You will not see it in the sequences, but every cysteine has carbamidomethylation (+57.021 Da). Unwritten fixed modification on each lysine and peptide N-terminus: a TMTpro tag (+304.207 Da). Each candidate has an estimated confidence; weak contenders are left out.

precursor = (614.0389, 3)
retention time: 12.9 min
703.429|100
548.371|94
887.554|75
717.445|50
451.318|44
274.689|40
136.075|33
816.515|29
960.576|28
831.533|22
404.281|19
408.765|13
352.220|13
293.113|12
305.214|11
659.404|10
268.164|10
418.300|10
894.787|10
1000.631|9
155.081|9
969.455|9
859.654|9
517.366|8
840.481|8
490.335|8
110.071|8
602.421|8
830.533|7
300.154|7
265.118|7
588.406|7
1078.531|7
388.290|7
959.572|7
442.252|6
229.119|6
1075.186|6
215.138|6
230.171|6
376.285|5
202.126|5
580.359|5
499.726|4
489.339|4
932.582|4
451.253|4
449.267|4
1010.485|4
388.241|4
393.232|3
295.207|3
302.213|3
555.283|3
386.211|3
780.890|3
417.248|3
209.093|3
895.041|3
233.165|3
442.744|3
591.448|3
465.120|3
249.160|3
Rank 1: VLADLAIYEPK (high, 99%)
Modified residues: only the fixed ones | Formula: C74[13C]14H144N14[15N]4O23 | Error: -2.9 ppm | Intensity explained: 61% | Cleavages seen: 9 of 10 | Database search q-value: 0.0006 | Organism: Homo sapiens | Residues the ladder does not order: Y8-E9
Annotation:
* 136.075 = imm. Y
* 229.119 = internal-DL
* 265.118 = internal-YE-28
* 274.689 = y2^2
* 293.113 = internal-YE
* 300.154 = internal-LAD
* 305.214 = whole tag
* 376.285 = a1
* 404.281 = b1
* 451.318 = y1
* 517.366 = b2
* 548.371 = y2
* 588.406 = b3
* 659.404 = y3-18
* 703.429 = b4
* 816.515 = b5
* 840.481 = y4
* 887.554 = b6
* 1000.631 = b7

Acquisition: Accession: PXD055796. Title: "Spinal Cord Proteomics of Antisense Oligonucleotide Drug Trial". organism=Homo sapiens. The sample: run type: fraction series; material: spinal cord tissue; extract: high-pH reversed-phase peptide fraction; fraction: 06. The peptides come from proteins digested with trypsin. Spectra from Orbitrap Astral, fragmentation method HCD.